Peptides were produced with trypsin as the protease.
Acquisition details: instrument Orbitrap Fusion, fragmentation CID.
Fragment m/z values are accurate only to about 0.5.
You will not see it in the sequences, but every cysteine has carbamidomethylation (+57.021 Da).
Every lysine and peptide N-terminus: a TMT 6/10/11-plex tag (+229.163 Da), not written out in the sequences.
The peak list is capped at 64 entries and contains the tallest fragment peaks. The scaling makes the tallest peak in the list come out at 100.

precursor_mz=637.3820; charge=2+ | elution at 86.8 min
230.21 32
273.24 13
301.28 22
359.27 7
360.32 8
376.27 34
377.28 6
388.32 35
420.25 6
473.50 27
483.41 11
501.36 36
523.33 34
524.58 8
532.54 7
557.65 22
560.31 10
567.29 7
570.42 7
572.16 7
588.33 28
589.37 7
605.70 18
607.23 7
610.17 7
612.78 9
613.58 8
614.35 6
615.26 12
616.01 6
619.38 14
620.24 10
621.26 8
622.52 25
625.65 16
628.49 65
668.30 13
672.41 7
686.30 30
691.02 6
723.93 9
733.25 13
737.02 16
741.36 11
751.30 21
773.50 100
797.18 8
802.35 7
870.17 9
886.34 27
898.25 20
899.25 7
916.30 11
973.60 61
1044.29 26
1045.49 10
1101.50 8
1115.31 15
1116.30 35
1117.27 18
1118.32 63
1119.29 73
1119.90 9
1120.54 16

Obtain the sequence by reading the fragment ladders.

The 2+ precursor ion, m/z 637.3820, has neutral mass 1272.749 Da.

Starting from water plus a proton (19.018), the y series reads from the C-terminus:
y1 376.27: +357.25 = K(+229.16)
y2 523.33: +147.06 = F
y3 686.30: +162.97 = Y
y4 773.50: +87.20 = S
y5 886.34: +112.84 = L/I
y6 973.60: +87.26 = S
Mass difference, last y ion to MH+: 300.16 = A with the terminal +229.16

Beginning at a proton (1.007), read the b ions from the N-terminus:
b1 301.28: +300.27 = A with the terminal +229.16
b2 388.32: +87.04 = S
b3 501.36: +113.04 = L/I
b4 588.33: +86.97 = S
b5 751.30: +162.97 = Y
MH+ less water exceeds the last b ion by 504.45, corresponding to perhaps F + K(+229.16), or K(+229.16) + M(+15.99) (order unknown)

Match = ASISYFK, mass (calc.) = 1272.748 Da. Note that the steps do not separate L from I.

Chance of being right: 99%
Annotation:
* 376.27 = y1
* 523.33 = y2
* 686.30 = y3
* 773.50 = y4
* 886.34 = y5
* 973.60 = y6
* 301.28 = b1
* 388.32 = b2
* 501.36 = b3
* 588.33 = b4
* 751.30 = b5
* 359.27 = y1-NH3
* 668.30 = y3-H2O
* 483.41 = b3-H2O
* 570.42 = b4-H2O
* 733.25 = b5-H2O
* 273.24 = a1
* 360.32 = a2
* 473.50 = a3
* 628.49 = precursor-H2O^2+
* 377.28 = y1 isotope
* 589.37 = b4 isotope